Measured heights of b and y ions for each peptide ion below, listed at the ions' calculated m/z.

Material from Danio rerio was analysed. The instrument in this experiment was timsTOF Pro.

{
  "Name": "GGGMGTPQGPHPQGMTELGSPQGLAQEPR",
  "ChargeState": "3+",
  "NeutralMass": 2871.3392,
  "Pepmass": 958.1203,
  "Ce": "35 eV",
  "mz_array": [272.17, 303.11, 360.13, 401.21, 461.18, 498.27, 529.27, 541.78, 558.23, 570.29, 600.31, 601.77, 626.84, 686.29, 691.36, 713.39, 741.88, 770.42, 810.85, 835.91, 867.39, 895.90, 898.47, 939.42, 948.47, 977.43, 995.53, 1051.97, 1080.48, 1082.56, 1094.03, 1137.03, 1139.58, 1158.06, 1206.59, 1236.57, 1252.66, 1285.62, 1301.09, 1390.60],
  "intensity_array": [379, 586, 712, 425, 448, 999, 207, 792, 264, 471, 287, 494, 815, 402, 632, 505, 379, 344, 632, 482, 115, 287, 115, 700, 356, 230, 643, 574, 448, 115, 597, 276, 344, 299, 218, 494, 103, 413, 276, 253],
  "annotation": ["y2", "b4", "b5", "y3", "b6", "y9++", "y4", "y10++", "b7", "y11++", "y5", "b13++", "y12++", "b8", "y13++", "y6", "y14++", "y7", "b17++", "y16++", "b18++", "b19++", "y8", "b20++", "y18++", "b11", "y9", "b22++", "b23++", "y10", "y21++", "b24++", "y11", "y22++", "y23++", "b26++", "y12", "y25++", "b27++", "b15"]
}

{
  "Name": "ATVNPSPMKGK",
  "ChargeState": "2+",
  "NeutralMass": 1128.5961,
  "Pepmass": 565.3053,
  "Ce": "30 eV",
  "mz_array": [272.16, 332.23, 386.20, 463.27, 560.32, 570.29, 647.35, 667.34, 744.41, 858.45, 926.48, 957.52, 983.50],
  "intensity_array": [301, 460, 333, 587, 833, 103, 571, 103, 999, 166, 349, 151, 151],
  "annotation": ["b3", "y3", "b4", "y4", "y5", "b6", "y6", "b7", "y7", "y8", "b9", "y9", "b10"]
}

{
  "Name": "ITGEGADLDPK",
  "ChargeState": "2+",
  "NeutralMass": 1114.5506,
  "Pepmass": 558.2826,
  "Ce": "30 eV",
  "mz_array": [244.17, 359.19, 401.20, 458.22, 472.28, 529.26, 587.30, 644.29, 658.34, 715.36, 844.40, 872.40, 901.43, 1002.47],
  "intensity_array": [999, 521, 460, 469, 513, 217, 469, 243, 365, 426, 174, 174, 252, 330],
  "annotation": ["y2", "y3", "b4", "b5", "y4", "b6", "y5", "b7", "y6", "y7", "y8", "b9", "y9", "y10"]
}

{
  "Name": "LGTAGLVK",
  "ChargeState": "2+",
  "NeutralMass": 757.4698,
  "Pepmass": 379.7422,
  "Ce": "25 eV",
  "mz_array": [246.18, 272.16, 343.20, 359.27, 400.22, 416.29, 487.32, 513.30, 588.37, 645.39],
  "intensity_array": [486, 59, 59, 408, 776, 447, 782, 72, 723, 999],
  "annotation": ["y2", "b3", "b4", "y3", "b5", "y4", "y5", "b6", "y6", "y7"]
}

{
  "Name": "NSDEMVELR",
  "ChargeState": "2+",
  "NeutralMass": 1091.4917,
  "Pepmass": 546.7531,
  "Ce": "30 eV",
  "mz_array": [288.20, 417.25, 446.15, 516.31, 647.35, 776.40, 891.42, 978.46],
  "intensity_array": [256, 280, 305, 390, 999, 134, 658, 292],
  "annotation": ["y2", "y3", "b4", "y4", "y5", "y6", "y7", "y8"]
}

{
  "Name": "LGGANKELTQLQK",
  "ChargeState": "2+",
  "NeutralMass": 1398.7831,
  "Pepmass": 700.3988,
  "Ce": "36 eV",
  "mz_array": [228.13, 275.17, 299.17, 388.26, 413.21, 516.31, 541.31, 617.36, 670.35, 730.45, 783.44, 859.49, 884.48, 987.58, 1012.54, 1101.63, 1125.63, 1253.68, 1286.71],
  "intensity_array": [414, 749, 223, 999, 717, 355, 204, 460, 276, 329, 749, 414, 283, 302, 348, 401, 289, 164, 158],
  "annotation": ["b3", "y2", "b4", "y3", "b5", "y4", "b6", "y5", "b7", "y6", "b8", "y7", "b9", "y8", "b10", "y9", "b11", "b12", "y12"]
}

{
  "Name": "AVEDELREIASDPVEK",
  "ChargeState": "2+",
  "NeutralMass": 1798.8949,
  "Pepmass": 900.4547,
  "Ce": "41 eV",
  "mz_array": [276.16, 300.16, 375.22, 472.28, 544.22, 587.30, 674.34, 745.37, 813.41, 942.45, 1055.54, 1256.68, 1328.63],
  "intensity_array": [999, 317, 524, 792, 634, 512, 317, 219, 110, 122, 122, 341, 122],
  "annotation": ["y2", "b3", "y3", "y4", "b5", "y5", "y6", "y7", "b7", "b8", "b9", "y11", "b12"]
}